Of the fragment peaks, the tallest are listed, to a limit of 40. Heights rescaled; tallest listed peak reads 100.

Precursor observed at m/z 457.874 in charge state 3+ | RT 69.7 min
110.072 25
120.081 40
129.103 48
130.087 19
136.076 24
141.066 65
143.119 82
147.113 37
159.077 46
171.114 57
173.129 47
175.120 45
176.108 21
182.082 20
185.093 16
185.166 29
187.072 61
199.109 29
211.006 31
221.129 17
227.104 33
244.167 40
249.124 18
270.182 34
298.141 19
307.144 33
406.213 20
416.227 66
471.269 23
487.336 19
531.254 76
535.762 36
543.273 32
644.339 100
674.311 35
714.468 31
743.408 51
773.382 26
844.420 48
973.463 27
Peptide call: ADDPEAVMHVC[+57.0215]K - 0.99
PTMs: carbamidomethylation on C11; Formula: C56H90N16O20S2; Theoretical neutral mass: 1370.5959 Da; Backbone bonds with an ion: 10 of 11; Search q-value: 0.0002; Protein match: 2-oxoglutarate dehydrogenase, mitochondrial (Ogdh1, A8JNU6); Protein's organism: Drosophila melanogaster; Neutral mass: 1370.600 Da; Order not fixed by the main ion series: A1-D2
What each peak is: 110.072 is H immonium; 129.103 is y1-H2O; 130.087 is y1-NH3; 147.113 is y1; 159.077 is a2; 187.072 is b2; 298.141 is internal-PEA; 307.144 is y2; 406.213 is y3; 535.762 is y9++; 543.273 is y4; 674.311 is y5; 773.382 is y6; 844.420 is y7; 973.463 is y8

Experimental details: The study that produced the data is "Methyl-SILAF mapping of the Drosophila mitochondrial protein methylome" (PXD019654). The sample was obtained from Drosophila melanogaster. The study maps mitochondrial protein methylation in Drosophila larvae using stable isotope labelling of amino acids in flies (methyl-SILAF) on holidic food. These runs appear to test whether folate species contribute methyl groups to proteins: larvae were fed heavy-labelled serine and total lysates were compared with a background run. Peptides were generated by digestion with trypsin. Fragmentation type: HCD.